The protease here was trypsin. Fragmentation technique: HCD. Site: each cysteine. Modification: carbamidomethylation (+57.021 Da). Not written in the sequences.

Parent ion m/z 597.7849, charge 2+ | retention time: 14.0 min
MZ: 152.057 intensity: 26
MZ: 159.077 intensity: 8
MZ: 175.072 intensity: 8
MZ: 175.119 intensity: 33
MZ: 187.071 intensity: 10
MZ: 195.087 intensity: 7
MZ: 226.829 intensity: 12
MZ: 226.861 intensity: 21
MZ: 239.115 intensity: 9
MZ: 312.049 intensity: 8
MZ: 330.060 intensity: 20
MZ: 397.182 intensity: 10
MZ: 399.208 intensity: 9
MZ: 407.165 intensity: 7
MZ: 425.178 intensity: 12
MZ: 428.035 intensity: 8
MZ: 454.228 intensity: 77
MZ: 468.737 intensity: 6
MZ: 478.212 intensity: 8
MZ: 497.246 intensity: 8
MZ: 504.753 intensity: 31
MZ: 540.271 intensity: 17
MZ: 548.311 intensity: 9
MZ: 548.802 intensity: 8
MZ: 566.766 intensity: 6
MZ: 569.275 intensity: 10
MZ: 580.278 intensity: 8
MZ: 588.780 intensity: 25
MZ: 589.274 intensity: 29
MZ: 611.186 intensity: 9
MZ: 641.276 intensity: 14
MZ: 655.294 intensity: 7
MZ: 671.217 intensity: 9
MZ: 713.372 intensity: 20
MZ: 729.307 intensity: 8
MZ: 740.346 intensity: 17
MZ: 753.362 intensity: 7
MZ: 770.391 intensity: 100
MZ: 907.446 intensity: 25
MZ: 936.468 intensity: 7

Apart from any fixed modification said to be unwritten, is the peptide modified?
No modifications to list.

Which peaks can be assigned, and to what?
[(175.119, "y1"), (399.208, "y3"), (713.372, "y6"), (770.391, "y7"), (907.446, "y8"), (454.228, "y8++"), (504.753, "y9++"), (540.271, "y10++"), (187.071, "b2"), (425.178, "b4"), (753.362, "y7-NH3"), (407.165, "b4-H2O"), (159.077, "a2"), (397.182, "a4"), (588.780, "p-H2O++"), (589.274, "p-NH3++"), (195.087, "int HG"), (239.115, "int TH")]

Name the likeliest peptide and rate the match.
DATHGNSLSHR
Confidence in the match: 99%

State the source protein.
Large ribosomal subunit protein uL3 (rplC, P60440), residues 131 to 141.

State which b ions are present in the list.
b2 and b4.

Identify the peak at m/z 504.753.
The peak at m/z 504.753 comes from y9++, that is, the last 9 residues (THGNSLSHR), charge 2+.

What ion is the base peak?
The peak at m/z 770.391 is the ion y7, which here means the last 7 residues (GNSLSHR), charge 1+.